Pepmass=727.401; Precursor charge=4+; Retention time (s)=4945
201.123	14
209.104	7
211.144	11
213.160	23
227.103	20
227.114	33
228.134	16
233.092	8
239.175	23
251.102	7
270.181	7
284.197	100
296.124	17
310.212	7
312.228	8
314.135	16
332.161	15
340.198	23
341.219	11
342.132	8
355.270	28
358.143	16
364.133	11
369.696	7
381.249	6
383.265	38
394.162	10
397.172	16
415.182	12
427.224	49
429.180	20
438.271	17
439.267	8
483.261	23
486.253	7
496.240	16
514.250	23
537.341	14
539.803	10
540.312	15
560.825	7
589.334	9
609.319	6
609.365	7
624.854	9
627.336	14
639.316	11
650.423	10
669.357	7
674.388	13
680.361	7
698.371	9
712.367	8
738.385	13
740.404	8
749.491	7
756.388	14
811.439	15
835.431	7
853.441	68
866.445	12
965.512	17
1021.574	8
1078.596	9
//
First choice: LAVVPEMAPLVQVLVYSMLPSETVIAH
Confidence in the match: secure, 99%
PTMs: none
Calculated mass: 2905.5697 Da
Matched intensity: 77%
Cleavages seen: 13 of 26
Neutral mass: 2905.575 Da
Explained peaks: [(227.114, "y2"), (340.198, "y3"), (439.267, "y4"), (540.312, "y5"), (669.357, "y6"), (756.388, "y7"), (853.441, "y8"), (427.224, "y8^2"), (284.197, "b3"), (383.265, "b4"), (609.365, "b6"), (740.404, "b7"), (811.439, "b8"), (1021.574, "b10"), (209.104, "y2-H2O"), (738.385, "y7-H2O"), (369.696, "y7-H2O^2"), (835.431, "y8-H2O"), (355.270, "a4"), (201.123, "int(TV)"), (211.144, "int(PL)"), (213.160, "int(LV)"), (227.103, "int(PE)"), (228.134, "int(VQ)"), (233.092, "int(YS-H2O)"), (251.102, "int(YS)"), (270.181, "int(AVV)"), (296.124, "int(PSE-H2O)"), (310.212, "int(PLV)"), (312.228, "int(VLV)"), (314.135, "int(PSE)"), (332.161, "int(SML)"), (341.219, "int(LVQ)"), (358.143, "int(PEM)"), (381.249, "int(APLV)"), (415.182, "int(PSET)"), (429.180, "int(PEMA)"), (438.271, "int(PLVQ)"), (514.250, "int(PSETV)"), (537.341, "int(PLVQV)"), (627.336, "int(PSETVI)"), (639.316, "int(PEMAPL)"), (650.423, "int(PLVQVL)")]

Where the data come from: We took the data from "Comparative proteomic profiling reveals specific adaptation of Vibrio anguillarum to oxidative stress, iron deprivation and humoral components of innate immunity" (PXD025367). The sample: organism: Vibrio anguillarum. Digest: trypsin. Instrument and fragmentation method: Q Exactive, HCD.